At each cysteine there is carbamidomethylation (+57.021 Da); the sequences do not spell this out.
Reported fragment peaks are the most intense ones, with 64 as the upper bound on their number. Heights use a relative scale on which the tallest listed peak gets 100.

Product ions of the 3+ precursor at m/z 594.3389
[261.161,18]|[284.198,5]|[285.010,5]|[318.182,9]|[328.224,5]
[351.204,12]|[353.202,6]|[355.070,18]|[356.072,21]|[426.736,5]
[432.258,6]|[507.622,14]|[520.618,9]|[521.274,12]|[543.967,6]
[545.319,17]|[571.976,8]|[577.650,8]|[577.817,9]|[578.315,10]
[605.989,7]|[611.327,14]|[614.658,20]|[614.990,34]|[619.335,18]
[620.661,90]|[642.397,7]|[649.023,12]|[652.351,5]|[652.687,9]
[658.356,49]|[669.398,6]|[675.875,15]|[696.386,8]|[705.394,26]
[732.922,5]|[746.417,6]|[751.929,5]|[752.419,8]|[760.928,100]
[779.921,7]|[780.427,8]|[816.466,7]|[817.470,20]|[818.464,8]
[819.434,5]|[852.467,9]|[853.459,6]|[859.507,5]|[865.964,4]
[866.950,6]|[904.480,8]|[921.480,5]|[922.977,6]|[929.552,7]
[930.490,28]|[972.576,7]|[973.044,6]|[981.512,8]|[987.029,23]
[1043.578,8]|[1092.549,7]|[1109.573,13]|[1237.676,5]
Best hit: FLGLLKQEFPKEFGK, probability 50% / FLGILKQEFPKEFGK, probability 50%
Ion assignments, assuming the first:
- b2, 261.16
- internal LGL, 284.20
- b3, 318.18
- y3, 351.20
- y6++, 353.20
- y7++, 426.74
- y13+++, 507.62
- y14+++, 545.32
- y10++, 619.34
- y11++, 675.88
- y6, 705.39
- y13-H2O++, 751.93
- y13-NH3++, 752.42
- y13++, 760.93
- b13-H2O++, 780.43
- y14++, 817.47
- y7, 852.47
- b8, 929.55
- y8, 981.51
- y9-NH3, 1092.55
- y9, 1109.57
- y10, 1237.68

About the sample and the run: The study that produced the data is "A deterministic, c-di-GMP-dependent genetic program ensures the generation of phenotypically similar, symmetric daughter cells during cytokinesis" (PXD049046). Species sampled: Myxococcus xanthus. Proteins were subjected to digestion with trypsin. Acquired on Orbitrap Exploris 480 with HCD.